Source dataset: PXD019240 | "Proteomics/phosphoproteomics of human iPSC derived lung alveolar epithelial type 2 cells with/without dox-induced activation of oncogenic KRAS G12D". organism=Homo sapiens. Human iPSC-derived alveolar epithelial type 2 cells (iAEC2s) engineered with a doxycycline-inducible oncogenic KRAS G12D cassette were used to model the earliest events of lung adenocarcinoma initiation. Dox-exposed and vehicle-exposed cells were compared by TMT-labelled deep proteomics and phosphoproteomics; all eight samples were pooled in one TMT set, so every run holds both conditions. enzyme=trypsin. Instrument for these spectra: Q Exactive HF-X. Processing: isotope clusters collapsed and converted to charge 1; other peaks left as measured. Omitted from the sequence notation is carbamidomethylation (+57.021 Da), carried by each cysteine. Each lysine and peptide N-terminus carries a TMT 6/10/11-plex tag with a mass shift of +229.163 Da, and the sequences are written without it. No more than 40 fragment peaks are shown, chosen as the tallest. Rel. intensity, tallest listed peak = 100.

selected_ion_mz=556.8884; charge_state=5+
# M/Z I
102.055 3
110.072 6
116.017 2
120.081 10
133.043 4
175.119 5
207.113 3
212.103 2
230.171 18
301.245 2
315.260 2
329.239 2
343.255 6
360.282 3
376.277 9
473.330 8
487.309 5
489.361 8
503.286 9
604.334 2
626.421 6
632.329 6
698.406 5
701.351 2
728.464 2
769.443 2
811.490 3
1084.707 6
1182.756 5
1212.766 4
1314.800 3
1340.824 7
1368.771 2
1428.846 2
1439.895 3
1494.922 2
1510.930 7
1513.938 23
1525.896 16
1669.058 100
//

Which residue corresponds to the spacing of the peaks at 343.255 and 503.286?
Measured gap 160.031 versus residue mass 160.031: a match to cysteine (C) with carbamidomethylation.

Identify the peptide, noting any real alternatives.
* LCECSFNDPNAKEMHLK (prob. 99%)

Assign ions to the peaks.
immonium E (102.06); immonium H (110.07); immonium F (120.08); immonium C(cam) (133.04); tag ion (230.17); a1 (315.26); b1 (343.26); y1 (376.28); y2 (489.36); b2 (503.29); a3 (604.33); y3 (626.42); b3 (632.33); int. PNAKE (769.44); y7 (1314.80); y8 (1428.85); y9 (1525.90)

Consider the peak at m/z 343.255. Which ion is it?
The ion observed at m/z 343.255 is b1. It represents the first residue (L), charge 1+.